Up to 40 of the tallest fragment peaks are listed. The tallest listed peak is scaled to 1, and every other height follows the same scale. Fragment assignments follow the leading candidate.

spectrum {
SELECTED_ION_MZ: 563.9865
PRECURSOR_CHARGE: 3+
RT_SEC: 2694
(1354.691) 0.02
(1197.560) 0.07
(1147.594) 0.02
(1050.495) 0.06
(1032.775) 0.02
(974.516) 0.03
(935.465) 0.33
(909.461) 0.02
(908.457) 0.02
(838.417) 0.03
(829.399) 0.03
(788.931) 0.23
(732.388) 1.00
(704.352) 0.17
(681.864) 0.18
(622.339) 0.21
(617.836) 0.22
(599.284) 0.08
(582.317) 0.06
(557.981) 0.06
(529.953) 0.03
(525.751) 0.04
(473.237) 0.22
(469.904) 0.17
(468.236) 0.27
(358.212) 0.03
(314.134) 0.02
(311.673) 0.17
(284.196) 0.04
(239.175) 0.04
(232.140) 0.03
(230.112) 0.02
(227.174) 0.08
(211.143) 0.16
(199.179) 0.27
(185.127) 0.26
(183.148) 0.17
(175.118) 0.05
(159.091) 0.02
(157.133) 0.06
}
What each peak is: [(159.091, "Imm-W"), (175.118, "y1"), (199.179, "a2"), (227.174, "b2"), (230.112, "TQ internal"), (557.981, "p-H2O³⁺"), (582.317, "y9²⁺"), (617.836, "y10²⁺"), (681.864, "y11²⁺"), (732.388, "y12²⁺"), (788.931, "y13²⁺"), (908.457, "y7"), (909.461, "y7 isotope")]
Sequences that fit:
* LLTQAVRAEYWLAR (99%)
PTMs: none | Error: +0.9 ppm | Explained intensity: 45% | Backbone bonds with an ion: 7 of 13 | Precursor neutral mass: 1688.938 Da
Probably mixed in: IAVPLFDPSEPGHVGR, charge 3, m/z 564.30; its peaks: b2 185.127, y2 232.140, b3 284.196, y6 622.339, y8 838.417, y9 935.465, y10 1050.495, y11 1197.560

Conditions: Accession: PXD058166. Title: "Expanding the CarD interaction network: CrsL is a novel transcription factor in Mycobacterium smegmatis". Organism: Mycolicibacterium smegmatis. Sample details: material: cells; genotype: ApeB-FLAG; treatment: anhydrotetracycline induction; dose: 10 ng/mL anhydrotetracycline; time: stationary phase (24 h); medium: Middlebrook 7H9 with 0.2% glycerol and 0.05% Tween 80; extract: anti-FLAG immunoprecipitation eluate. Peptides were generated by digestion with trypsin. Precursors were fragmented using HCD; instrument: Orbitrap Fusion Lumos.